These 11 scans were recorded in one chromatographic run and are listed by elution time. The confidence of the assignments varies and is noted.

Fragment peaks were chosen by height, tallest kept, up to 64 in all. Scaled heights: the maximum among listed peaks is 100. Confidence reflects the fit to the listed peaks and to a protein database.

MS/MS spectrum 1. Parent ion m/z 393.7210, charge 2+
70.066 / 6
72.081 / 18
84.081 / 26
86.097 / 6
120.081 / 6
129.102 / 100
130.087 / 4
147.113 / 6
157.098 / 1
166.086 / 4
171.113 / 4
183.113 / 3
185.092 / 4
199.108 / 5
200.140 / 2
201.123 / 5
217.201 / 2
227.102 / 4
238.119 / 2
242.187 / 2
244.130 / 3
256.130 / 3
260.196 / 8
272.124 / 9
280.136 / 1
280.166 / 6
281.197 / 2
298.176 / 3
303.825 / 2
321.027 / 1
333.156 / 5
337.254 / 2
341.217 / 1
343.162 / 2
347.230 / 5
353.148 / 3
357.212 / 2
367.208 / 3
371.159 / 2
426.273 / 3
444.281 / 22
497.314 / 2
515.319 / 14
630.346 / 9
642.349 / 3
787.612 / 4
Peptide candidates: {"[Carbamidomethyl]-VDAPSLK": "very likely"}
Measured neutral mass: 785.427 Da
Peak assignments: [(147.113, "y1"), (260.196, "y2"), (347.230, "y3"), (444.281, "y4"), (515.319, "y5"), (630.346, "y6"), (157.098, "b1"), (272.124, "b2"), (343.162, "b3"), (130.087, "y1-NH3"), (242.187, "y2-H2O"), (426.273, "y4-H2O"), (497.314, "y5-H2O"), (129.102, "a1"), (244.130, "a2"), (183.113, "int(SL-H2O)"), (185.092, "int(PS)"), (201.123, "int(SL)"), (238.119, "int(APS-H2O)"), (256.130, "int(APS)"), (280.166, "int(PSL-H2O)"), (298.176, "int(PSL)"), (371.159, "int(DAPS)"), (70.066, "immonium P"), (72.081, "immonium V"), (84.081, "immonium K-NH3"), (86.097, "immonium L/I")]

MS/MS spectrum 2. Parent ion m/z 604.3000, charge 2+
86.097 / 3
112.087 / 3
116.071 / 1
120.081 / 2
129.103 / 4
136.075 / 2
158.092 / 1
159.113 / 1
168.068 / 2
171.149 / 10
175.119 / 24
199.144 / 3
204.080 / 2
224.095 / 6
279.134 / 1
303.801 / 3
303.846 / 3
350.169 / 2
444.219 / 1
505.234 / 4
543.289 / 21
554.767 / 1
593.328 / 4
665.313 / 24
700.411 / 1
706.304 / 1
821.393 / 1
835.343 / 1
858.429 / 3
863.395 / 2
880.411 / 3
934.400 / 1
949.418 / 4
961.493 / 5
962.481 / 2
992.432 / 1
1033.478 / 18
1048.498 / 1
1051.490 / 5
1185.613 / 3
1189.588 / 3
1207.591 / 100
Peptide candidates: {"VVESLDVGPDR, carrying a sodium ion in place of a proton (+21.982 Da) at an undetermined site": "very likely"}
Measured neutral mass: 1206.585 Da
Peak assignments: [(175.119, "y1"), (444.219, "y4"), (543.289, "y5"), (858.429, "y8"), (505.234, "y9++"), (554.767, "y10++"), (199.144, "b2"), (350.169, "b3"), (665.313, "b6"), (821.393, "b8"), (1033.478, "b10"), (158.092, "y1-NH3"), (992.432, "y9-NH3"), (171.149, "a2"), (1207.591, "precursor"), (86.097, "immonium L/I"), (112.087, "immonium R-NH3")]

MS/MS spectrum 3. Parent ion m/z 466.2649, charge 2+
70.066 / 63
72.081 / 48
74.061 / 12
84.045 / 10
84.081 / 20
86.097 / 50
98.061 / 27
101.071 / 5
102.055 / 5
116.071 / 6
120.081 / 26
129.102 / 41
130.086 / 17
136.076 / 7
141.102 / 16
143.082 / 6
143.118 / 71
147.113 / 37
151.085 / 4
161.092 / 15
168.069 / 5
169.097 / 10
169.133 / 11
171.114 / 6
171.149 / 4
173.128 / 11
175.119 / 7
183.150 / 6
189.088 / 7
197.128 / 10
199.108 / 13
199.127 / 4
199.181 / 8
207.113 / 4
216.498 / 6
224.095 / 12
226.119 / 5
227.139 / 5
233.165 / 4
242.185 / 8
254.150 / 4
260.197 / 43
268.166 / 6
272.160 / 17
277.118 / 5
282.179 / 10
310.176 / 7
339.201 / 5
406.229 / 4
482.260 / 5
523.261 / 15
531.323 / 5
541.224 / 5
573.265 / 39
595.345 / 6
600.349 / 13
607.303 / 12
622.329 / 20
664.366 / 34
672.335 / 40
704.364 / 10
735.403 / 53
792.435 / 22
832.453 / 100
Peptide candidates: {"VPAGLPDLK with a sodium ion in place of a proton (+21.982 Da); the site is not settled": "very likely"}
Measured neutral mass: 930.515 Da
Peak assignments: [(147.113, "y1"), (260.197, "y2"), (664.366, "y6"), (735.403, "y7"), (832.453, "y8"), (197.128, "b2"), (268.166, "b3"), (672.335, "b7"), (129.102, "y1-H2O"), (130.086, "y1-NH3"), (242.185, "y2-H2O"), (169.133, "a2"), (141.102, "int(PA-CO)"), (143.118, "int(GL-CO)"), (169.097, "int(PA)"), (171.114, "int(GL)"), (226.119, "int(PAG)"), (339.201, "int(PAGL)"), (573.265, "int(PAGLPD[Cation:Na])"), (70.066, "immonium P"), (72.081, "immonium V"), (84.081, "immonium K-NH3"), (86.097, "immonium L/I")]

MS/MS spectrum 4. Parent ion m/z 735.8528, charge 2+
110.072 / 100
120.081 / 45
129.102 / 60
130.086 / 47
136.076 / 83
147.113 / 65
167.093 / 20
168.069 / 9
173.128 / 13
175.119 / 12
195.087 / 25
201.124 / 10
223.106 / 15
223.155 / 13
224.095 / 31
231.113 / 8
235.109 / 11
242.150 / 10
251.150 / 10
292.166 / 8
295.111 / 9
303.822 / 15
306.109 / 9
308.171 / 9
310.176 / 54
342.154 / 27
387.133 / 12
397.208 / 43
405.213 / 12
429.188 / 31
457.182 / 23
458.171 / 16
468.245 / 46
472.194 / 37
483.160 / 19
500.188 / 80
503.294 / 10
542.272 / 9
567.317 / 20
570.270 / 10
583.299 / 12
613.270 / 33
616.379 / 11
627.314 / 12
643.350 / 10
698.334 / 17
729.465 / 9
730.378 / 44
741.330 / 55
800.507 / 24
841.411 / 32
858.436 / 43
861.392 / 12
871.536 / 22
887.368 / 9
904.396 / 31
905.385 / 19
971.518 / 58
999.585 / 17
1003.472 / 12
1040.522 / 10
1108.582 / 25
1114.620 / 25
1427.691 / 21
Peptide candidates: {"[Carbamyl]-DFGHIQYVASYK": "likely"}
Measured neutral mass: 1469.691 Da
Peak assignments: [(147.113, "y1"), (310.176, "y2"), (397.208, "y3"), (468.245, "y4"), (567.317, "y5"), (730.378, "y6"), (858.436, "y7"), (971.518, "y8"), (1108.582, "y9"), (583.299, "y10++"), (306.109, "b2"), (500.188, "b4"), (613.270, "b5"), (741.330, "b6"), (904.396, "b7"), (1003.472, "b8"), (129.102, "y1-H2O"), (130.086, "y1-NH3"), (292.166, "y2-H2O"), (841.411, "y7-NH3"), (887.368, "b7-NH3"), (472.194, "a4"), (167.093, "int(GH-CO)"), (195.087, "int(GH)"), (223.155, "int(HI-CO)"), (242.150, "int(IQ)"), (251.150, "int(HI)"), (308.171, "int(GHI)"), (342.154, "int(FGH)"), (405.213, "int(IQY)"), (542.272, "int(HIQY)"), (110.072, "immonium H"), (120.081, "immonium F"), (136.076, "immonium Y")]

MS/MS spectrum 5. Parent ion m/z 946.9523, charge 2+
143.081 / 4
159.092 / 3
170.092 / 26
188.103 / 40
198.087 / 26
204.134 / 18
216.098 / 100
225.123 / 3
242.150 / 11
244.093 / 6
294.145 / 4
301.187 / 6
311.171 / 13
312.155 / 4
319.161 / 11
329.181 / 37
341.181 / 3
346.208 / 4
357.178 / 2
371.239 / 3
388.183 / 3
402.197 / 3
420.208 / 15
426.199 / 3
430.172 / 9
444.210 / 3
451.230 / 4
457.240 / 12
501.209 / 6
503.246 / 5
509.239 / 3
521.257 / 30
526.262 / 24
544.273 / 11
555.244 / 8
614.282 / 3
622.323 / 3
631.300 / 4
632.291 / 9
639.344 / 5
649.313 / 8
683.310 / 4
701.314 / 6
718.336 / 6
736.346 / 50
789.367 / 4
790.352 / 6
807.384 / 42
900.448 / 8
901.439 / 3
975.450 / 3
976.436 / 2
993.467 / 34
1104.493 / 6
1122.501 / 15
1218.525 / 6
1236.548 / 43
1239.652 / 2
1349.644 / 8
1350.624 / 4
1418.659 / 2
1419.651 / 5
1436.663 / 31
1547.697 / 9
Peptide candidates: {"[Carbamidomethyl]-SALQSINEWASQTTDGK": "likely"}
Measured neutral mass: 1891.890 Da
Peak assignments: [(204.134, "y2"), (319.161, "y3"), (420.208, "y4"), (521.257, "y5"), (649.313, "y6"), (736.346, "y7"), (807.384, "y8"), (993.467, "y9"), (1122.501, "y10"), (1236.548, "y11"), (1349.644, "y12"), (1436.663, "y13"), (216.098, "b2"), (329.181, "b3"), (457.240, "b4"), (544.273, "b5"), (900.448, "b8"), (402.197, "y4-H2O"), (503.246, "y5-H2O"), (631.300, "y6-H2O"), (632.291, "y6-NH3"), (718.336, "y7-H2O"), (789.367, "y8-H2O"), (790.352, "y8-NH3"), (975.450, "y9-H2O"), (976.436, "y9-NH3"), (1104.493, "y10-H2O"), (1418.659, "y13-H2O"), (1419.651, "y13-NH3"), (1547.697, "y14-NH3"), (198.087, "b2-H2O"), (311.171, "b3-H2O"), (526.262, "b5-H2O"), (639.344, "b6-H2O"), (188.103, "a2"), (301.187, "a3"), (242.150, "int(LQ)"), (244.093, "int(NE)"), (357.178, "int(INE)"), (388.183, "int(ASQT)"), (430.172, "int(NEW)"), (444.210, "int(SINE)"), (501.209, "int(NEWA)"), (159.092, "immonium W")]

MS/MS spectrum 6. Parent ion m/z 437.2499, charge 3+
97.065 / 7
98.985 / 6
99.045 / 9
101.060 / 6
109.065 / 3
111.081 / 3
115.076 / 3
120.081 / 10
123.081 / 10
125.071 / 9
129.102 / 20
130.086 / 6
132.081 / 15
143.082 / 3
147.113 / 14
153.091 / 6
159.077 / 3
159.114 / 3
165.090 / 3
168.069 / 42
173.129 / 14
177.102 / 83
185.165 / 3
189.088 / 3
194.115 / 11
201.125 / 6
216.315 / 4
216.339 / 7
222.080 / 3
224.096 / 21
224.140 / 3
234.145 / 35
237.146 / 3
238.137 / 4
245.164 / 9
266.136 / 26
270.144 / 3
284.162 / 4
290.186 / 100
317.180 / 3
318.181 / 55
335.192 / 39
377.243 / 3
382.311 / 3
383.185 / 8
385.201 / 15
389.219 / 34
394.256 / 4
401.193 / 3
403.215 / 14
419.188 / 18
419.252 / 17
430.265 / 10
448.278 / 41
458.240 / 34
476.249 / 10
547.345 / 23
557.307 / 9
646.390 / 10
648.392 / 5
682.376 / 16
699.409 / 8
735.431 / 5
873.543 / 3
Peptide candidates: {"[Carbamidomethyl]-FLASVSTVLTSK": "long shot", "[Carbamidomethyl]-FIASVSTVLTSK": "long shot"}
The I/L forms fit the peaks equally well.
Measured neutral mass: 1308.728 Da
Peak assignments for the leading candidate: [(147.113, "y1"), (234.145, "y2"), (335.192, "y3"), (448.278, "y4"), (547.345, "y5"), (648.392, "y6"), (735.431, "y7"), (318.181, "b2"), (389.219, "b3"), (476.249, "b4"), (129.102, "y1-H2O"), (130.086, "y1-NH3"), (317.180, "y3-H2O"), (430.265, "y4-H2O"), (458.240, "b4-H2O"), (557.307, "b5-H2O"), (177.102, "a1"), (290.186, "a2"), (159.077, "int(AS)"), (173.129, "int(TV-CO)"), (189.088, "int(ST)"), (201.125, "int(TV)"), (120.081, "immonium F")]

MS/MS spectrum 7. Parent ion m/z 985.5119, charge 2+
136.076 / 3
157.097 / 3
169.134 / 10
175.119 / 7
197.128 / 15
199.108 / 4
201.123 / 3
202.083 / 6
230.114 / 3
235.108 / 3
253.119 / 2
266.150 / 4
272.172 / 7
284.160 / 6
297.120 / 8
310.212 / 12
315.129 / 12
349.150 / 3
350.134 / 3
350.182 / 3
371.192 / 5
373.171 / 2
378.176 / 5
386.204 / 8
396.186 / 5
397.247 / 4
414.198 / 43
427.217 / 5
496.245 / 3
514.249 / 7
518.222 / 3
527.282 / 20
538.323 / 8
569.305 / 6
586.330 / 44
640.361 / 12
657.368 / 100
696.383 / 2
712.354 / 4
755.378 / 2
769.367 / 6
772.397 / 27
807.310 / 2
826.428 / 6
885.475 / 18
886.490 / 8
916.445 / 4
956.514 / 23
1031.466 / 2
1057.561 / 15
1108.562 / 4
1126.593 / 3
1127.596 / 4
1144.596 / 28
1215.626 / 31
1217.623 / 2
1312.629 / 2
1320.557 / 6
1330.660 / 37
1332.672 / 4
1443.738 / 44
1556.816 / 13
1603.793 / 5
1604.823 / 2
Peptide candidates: {"[Carbamyl]-SSPVIIDASTAIDAPSNLR": "very likely"}
Measured neutral mass: 1969.009 Da
Peak assignments: [(175.119, "y1"), (586.330, "y5"), (657.368, "y6"), (772.397, "y7"), (885.475, "y8"), (956.514, "y9"), (1057.561, "y10"), (1144.596, "y11"), (1215.626, "y12"), (1330.660, "y13"), (1443.738, "y14"), (1556.816, "y15"), (315.129, "b3"), (414.198, "b4"), (527.282, "b5"), (640.361, "b6"), (826.428, "b8"), (569.305, "y5-NH3"), (1126.593, "y11-H2O"), (297.120, "b3-H2O"), (396.186, "b4-H2O"), (386.204, "a4"), (169.134, "int(PV-CO)"), (197.128, "int(PV)"), (202.083, "int(SN)"), (266.150, "int(SPV-H2O)"), (284.160, "int(SPV)"), (310.212, "int(PVI)"), (371.192, "int(AIDA)"), (397.247, "int(SPVI)"), (538.323, "int(PVIID)"), (1127.596, "y11-H2O M+1")]

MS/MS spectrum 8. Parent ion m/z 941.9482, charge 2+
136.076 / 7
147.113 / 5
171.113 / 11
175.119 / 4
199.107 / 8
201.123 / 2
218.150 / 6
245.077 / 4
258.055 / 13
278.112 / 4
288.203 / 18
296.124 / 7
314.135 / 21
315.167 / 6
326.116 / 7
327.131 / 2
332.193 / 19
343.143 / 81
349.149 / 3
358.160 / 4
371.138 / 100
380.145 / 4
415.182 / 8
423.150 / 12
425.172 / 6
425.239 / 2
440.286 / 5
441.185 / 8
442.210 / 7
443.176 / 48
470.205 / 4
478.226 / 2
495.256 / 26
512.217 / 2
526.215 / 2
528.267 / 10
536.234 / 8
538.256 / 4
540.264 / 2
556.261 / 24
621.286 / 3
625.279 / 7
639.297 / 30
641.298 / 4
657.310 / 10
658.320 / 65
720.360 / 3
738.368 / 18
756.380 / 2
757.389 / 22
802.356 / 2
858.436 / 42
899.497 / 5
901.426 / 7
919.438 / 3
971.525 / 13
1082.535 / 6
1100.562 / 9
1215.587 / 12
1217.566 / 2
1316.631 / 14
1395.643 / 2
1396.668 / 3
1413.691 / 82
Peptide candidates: {"C[Carbamidomethyl]N[Ammonia-loss]LVPTDEITVYYNAK": "likely"}
Measured neutral mass: 1881.882 Da
Peak assignments: [(147.113, "y1"), (218.150, "y2"), (332.193, "y3"), (495.256, "y4"), (658.320, "y5"), (757.389, "y6"), (858.436, "y7"), (971.525, "y8"), (1100.562, "y9"), (1215.587, "y10"), (1316.631, "y11"), (1413.691, "y12"), (258.055, "b2"), (371.138, "b3"), (470.205, "b4"), (201.123, "y2-NH3"), (315.167, "y3-NH3"), (478.226, "y4-NH3"), (641.298, "y5-NH3"), (1396.668, "y12-NH3"), (343.143, "a3"), (442.210, "a4"), (171.113, "int(PT-CO)"), (199.107, "int(PT)"), (245.077, "int(DE)"), (278.112, "int(YN)"), (296.124, "int(PTD-H2O)"), (314.135, "int(PTD)"), (349.149, "int(YNA)"), (358.160, "int(DEI)"), (443.176, "int(PTDE)"), (512.217, "int(YYNA)"), (556.261, "int(PTDEI)"), (657.310, "int(PTDEIT)"), (136.076, "immonium Y")]

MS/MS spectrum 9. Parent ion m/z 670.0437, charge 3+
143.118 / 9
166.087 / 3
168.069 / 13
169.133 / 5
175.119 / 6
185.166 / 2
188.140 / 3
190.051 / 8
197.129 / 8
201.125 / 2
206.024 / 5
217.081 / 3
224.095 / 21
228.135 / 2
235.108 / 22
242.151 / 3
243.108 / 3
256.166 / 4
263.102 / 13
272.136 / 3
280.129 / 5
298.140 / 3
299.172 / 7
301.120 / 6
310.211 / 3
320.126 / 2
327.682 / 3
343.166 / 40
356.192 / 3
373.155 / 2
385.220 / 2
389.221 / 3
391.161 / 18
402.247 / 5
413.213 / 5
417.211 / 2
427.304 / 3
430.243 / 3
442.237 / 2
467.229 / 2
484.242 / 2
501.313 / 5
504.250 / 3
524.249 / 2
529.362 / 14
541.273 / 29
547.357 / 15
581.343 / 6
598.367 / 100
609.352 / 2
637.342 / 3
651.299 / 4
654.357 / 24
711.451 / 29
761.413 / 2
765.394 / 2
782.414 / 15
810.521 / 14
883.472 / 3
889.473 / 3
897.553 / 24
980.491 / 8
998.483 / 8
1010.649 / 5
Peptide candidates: {"[Carbamidomethyl]-LQNQLQTDLSVIPVINR": "likely"}
Measured neutral mass: 2007.109 Da
Peak assignments: [(175.119, "y1"), (402.247, "y3"), (501.313, "y4"), (598.367, "y5"), (711.451, "y6"), (810.521, "y7"), (897.553, "y8"), (299.172, "b2"), (413.213, "b3"), (541.273, "b4"), (654.357, "b5"), (782.414, "b6"), (883.472, "b7"), (998.483, "b8"), (272.136, "y2-NH3"), (581.343, "y5-NH3"), (524.249, "b4-NH3"), (765.394, "b6-NH3"), (143.118, "a1"), (385.220, "a3"), (169.133, "int(PV-CO)"), (197.129, "int(PV)"), (201.125, "int(LS)"), (217.081, "int(TD)"), (228.135, "int(IN)"), (242.151, "int(QL)"), (243.108, "int(QN)"), (310.211, "int(VIP)"), (356.192, "int(NQL)")]

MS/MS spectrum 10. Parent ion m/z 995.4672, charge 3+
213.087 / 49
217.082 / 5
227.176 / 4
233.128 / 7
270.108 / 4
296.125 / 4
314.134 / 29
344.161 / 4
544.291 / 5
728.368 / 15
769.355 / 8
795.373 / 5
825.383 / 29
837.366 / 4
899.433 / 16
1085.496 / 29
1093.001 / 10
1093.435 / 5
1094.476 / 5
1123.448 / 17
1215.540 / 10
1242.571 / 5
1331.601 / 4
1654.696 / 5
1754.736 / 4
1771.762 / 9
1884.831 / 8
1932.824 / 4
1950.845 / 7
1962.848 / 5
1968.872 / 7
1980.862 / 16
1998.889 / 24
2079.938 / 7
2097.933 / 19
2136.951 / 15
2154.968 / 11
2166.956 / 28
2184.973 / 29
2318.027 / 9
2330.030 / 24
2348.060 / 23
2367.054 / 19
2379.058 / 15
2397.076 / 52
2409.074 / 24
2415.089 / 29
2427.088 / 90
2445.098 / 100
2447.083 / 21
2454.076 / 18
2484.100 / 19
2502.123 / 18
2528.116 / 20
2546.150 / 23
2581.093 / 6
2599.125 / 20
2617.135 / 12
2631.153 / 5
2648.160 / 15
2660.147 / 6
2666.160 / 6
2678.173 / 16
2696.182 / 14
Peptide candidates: {"LIPDTPYSVNIVALYSDGEGNPSPSQGR + a calcium ion in place of two protons (+37.947 Da) (site open)": "toss-up"}
Measured neutral mass: 2983.380 Da
Peak assignments: [(544.291, "y5"), (728.368, "y7"), (899.433, "y9"), (1085.496, "y11"), (1771.762, "y17"), (1884.831, "y18"), (1998.889, "y19"), (2097.933, "y20"), (2184.973, "y21"), (1093.001, "y21++"), (2348.060, "y22"), (2445.098, "y23"), (2546.150, "y24"), (227.176, "b2"), (825.383, "y8-NH3"), (1654.696, "y16-H2O"), (1754.736, "y17-NH3"), (1980.862, "y19-H2O"), (2079.938, "y20-H2O"), (2166.956, "y21-H2O"), (2330.030, "y22-H2O"), (2427.088, "y23-H2O"), (2528.116, "y24-H2O"), (213.087, "int(PD)"), (217.082, "int(DT)"), (296.125, "int(PDT-H2O)"), (314.134, "int(PDT)")]

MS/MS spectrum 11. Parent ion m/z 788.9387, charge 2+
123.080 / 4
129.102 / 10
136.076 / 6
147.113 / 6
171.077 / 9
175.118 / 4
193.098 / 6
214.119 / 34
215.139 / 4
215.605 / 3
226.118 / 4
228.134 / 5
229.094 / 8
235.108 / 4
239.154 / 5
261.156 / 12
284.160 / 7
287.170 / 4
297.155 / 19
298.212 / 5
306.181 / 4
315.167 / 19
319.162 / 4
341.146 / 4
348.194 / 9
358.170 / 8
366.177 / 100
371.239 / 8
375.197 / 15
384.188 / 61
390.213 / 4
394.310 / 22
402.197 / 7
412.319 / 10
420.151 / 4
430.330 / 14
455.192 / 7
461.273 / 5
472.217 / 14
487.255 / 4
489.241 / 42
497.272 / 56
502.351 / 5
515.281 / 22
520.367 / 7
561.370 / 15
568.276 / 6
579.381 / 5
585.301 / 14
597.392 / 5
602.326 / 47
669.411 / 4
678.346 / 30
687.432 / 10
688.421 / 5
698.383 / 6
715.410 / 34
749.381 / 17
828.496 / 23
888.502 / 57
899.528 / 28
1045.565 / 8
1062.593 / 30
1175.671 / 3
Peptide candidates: {"[Carbamyl]-GLTSLYALILNNNK": "very likely"}
Measured neutral mass: 1575.863 Da
Peak assignments: [(147.113, "y1"), (261.156, "y2"), (375.197, "y3"), (489.241, "y4"), (602.326, "y5"), (715.410, "y6"), (828.496, "y7"), (899.528, "y8"), (1062.593, "y9"), (1175.671, "y10"), (214.119, "b2"), (315.167, "b3"), (402.197, "b4"), (515.281, "b5"), (678.346, "b6"), (749.381, "b7"), (129.102, "y1-H2O"), (358.170, "y3-NH3"), (472.217, "y4-NH3"), (585.301, "y5-NH3"), (698.383, "y6-NH3"), (1045.565, "y9-NH3"), (297.155, "b3-H2O"), (384.188, "b4-H2O"), (497.272, "b5-H2O"), (287.170, "a3"), (215.139, "int(LT)"), (228.134, "int(LN)"), (229.094, "int(NN)"), (235.108, "int(YA)"), (298.212, "int(ALI)"), (348.194, "int(LYA)"), (461.273, "int(LYAL)"), (136.076, "immonium Y")]

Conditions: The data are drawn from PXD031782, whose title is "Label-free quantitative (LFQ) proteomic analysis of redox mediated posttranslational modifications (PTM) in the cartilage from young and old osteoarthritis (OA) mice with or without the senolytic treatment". Derived from Mus musculus. The study asks whether intra-articular senolytic treatment (UBX0101, a p53/MDM2 interaction inhibitor) changes oxidative post-translational modifications (advanced glycation and lipoxidation end products) and protein abundance in knee joint cartilage of young and aged mice with surgically induced osteoarthritis. Young (10 week) and aged (19 month) male mice received anterior cruciate ligament transection and then vehicle or UBX0101 injections, and cartilage proteins were analysed by label-free proteomics. Conditions of this sample: strain: C57BL/6; material: knee joint cartilage; health: osteoarthritis (anterior cruciate ligament transection). Digestion of the proteins employed trypsin. Instrument for these spectra: Q Exactive HF.